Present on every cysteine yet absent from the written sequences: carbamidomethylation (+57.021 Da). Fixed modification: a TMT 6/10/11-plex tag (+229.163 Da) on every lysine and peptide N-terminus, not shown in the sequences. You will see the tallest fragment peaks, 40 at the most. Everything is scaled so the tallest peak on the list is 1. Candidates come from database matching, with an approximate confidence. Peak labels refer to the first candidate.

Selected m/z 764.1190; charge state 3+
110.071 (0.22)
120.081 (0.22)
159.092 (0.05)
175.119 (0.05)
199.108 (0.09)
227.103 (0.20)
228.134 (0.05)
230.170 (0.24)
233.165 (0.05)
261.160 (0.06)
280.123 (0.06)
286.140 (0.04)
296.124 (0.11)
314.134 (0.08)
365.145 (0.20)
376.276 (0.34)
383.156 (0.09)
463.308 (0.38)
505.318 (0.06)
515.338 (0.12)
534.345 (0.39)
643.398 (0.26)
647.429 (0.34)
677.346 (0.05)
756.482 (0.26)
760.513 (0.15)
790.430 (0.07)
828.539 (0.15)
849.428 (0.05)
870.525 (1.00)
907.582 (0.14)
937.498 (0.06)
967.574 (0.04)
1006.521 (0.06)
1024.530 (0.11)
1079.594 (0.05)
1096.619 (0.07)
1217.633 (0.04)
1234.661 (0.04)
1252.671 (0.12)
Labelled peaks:
  376.276 y1 +K
  463.308 y2 +S
  534.345 y3 +A
  647.429 y4 +I
  760.513 y5 +I
  907.582 y6 +F
  515.338 b3 +TLA
  643.398 b4 +Q
  756.482 b5 +L
  870.525 b6 +N
  967.574 b7 +P
  1096.619 b8 +E
  1079.594 b8-NH3
  1252.671 b10-H2O
  199.108 internal PE-CO
  227.103 internal PE
  228.134 internal LN
  233.165 internal LF-CO
  261.160 internal LF
  296.124 internal PES-H2O
  314.134 internal PES
  120.081 imm F
  230.170 whole tag
Sequence: TLAQLNPESSLFIIASK
Probability correct: 0.99
Modifications: only the fixed ones | Elemental formula: C99[13C]8H178N22[15N]2O30 | Error: +0.1 ppm | Explained intensity: 77% | Backbone bonds with an ion: 12 of 16 | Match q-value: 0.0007 | Organism: Homo sapiens

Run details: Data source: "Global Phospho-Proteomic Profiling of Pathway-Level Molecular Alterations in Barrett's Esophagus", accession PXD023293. The sample comes from Homo sapiens. Conditions of this sample: material: esophageal biopsy; multiplexed: Barrett's esophagus, paired adjacent normal and non-Barrett's control biopsies. Cleavage enzyme: trypsin. Acquisition instrument: Q Exactive HF-X. Processing: isotope clusters collapsed and converted to charge 1; other peaks left as measured.